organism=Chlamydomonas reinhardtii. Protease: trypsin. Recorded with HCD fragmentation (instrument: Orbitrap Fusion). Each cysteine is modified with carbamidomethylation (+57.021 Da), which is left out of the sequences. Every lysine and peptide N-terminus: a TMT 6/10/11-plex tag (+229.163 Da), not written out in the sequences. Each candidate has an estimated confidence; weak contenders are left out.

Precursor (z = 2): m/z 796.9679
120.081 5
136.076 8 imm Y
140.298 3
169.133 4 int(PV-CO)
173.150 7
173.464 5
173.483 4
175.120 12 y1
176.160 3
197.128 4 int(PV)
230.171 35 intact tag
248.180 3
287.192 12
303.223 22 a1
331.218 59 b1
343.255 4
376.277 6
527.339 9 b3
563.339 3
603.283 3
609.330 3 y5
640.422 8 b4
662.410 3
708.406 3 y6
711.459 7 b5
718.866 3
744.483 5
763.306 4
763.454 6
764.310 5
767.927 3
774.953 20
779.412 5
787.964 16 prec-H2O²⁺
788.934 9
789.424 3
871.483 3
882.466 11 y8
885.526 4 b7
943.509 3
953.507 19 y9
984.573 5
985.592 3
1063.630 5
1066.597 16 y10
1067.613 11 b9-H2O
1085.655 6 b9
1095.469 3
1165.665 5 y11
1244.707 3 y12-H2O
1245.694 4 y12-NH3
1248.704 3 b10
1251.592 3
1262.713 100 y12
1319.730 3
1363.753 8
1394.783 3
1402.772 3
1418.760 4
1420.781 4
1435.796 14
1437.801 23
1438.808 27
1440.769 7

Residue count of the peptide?
Residue count: 13.

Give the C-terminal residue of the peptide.
R, arginine.

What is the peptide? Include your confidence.
TPVLASSVTYIGR - 99%

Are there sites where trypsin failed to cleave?
It has none.

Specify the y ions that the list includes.
y1, y5, y6, y8, y9, y10, y11 and y12.